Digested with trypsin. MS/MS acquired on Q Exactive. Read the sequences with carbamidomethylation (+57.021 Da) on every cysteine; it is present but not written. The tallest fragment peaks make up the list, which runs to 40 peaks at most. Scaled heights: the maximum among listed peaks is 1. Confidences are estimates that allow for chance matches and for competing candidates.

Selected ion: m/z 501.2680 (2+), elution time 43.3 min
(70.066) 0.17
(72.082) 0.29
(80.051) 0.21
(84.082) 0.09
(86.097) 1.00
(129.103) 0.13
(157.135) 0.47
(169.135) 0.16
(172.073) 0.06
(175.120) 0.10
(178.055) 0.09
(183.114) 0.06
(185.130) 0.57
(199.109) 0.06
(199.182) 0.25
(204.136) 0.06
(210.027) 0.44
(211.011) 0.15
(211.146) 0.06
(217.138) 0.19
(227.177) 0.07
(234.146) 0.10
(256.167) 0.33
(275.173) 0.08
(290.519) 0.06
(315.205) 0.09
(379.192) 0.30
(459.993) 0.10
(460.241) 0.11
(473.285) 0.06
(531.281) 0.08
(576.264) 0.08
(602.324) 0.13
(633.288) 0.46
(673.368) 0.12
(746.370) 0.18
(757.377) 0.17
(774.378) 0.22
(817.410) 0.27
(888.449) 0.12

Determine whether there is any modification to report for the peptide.
None to report.

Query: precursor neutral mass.
1000.521 Da; that is (m/z − 1.00728) times 2.

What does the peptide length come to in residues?
Residue count: 11.

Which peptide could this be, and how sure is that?
LAALGGEDAGK, 0.99

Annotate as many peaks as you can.
- 204.136: y2 +GK
- 275.173: y3 +A
- 576.264: y6 +GED
- 633.288: y7 +G
- 746.370: y8 +L
- 817.410: y9 +A
- 888.449: y10 +A
- 185.130: b2 +LA
- 256.167: b3 +A
- 129.103: y1-H2O
- 157.135: a2
- 84.082: Imm-K-NH3
- 86.097: Imm-L/I

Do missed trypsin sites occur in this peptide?
No site was missed.

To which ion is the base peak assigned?
Identity of m/z 86.097: Imm-L/I - the immonium ion of leucine or isoleucine.